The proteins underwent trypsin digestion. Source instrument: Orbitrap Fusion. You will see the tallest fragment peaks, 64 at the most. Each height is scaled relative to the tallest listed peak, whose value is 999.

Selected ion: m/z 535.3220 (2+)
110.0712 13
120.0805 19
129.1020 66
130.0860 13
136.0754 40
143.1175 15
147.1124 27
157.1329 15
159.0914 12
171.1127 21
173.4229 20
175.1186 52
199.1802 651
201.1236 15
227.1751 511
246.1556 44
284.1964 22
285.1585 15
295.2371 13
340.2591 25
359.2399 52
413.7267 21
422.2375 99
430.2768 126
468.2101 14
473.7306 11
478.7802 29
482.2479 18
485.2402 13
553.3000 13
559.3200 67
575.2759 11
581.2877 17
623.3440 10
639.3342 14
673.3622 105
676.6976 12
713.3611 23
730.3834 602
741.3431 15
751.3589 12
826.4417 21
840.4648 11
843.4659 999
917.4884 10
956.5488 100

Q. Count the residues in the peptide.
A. It contains 10 residues.

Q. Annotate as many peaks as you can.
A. {"143.12": "int(LG-CO)", "171.11": "int(LG)", "175.12": "y1", "199.18": "a2", "227.18": "b2", "246.16": "y2", "284.20": "int(LLG)", "340.26": "b3", "359.24": "y3", "413.73": "y8-NH3++", "422.24": "y8++", "430.28": "y4", "478.78": "y9++", "559.32": "y5", "623.34": "b6-NH3", "673.36": "y6", "713.36": "y7-NH3", "730.38": "y7", "826.44": "y8-NH3", "843.47": "y8", "956.55": "y9"}

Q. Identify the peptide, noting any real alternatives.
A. ILLGNEAIAR
Confidence: 99%
Other contenders: none

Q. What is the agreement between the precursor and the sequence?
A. Compared with the calculated m/z (535.3218), the error amounts to +0.3 ppm.

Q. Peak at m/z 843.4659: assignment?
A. The annotation at m/z 843.4659 is y8, which stands for the last 8 residues (LGNEAIAR), charge 1+.

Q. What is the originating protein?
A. Indolepyruvate oxidoreductase subunit IorA (ABID13_003271, A0ABV2G003, Enterocloster citroniae), residues 6 to 15; the same sequence is also encoded elsewhere (other genes: 2).

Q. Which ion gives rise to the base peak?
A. m/z 843.4659 corresponds to y8, i.e. the last 8 residues (LGNEAIAR), charge 1+.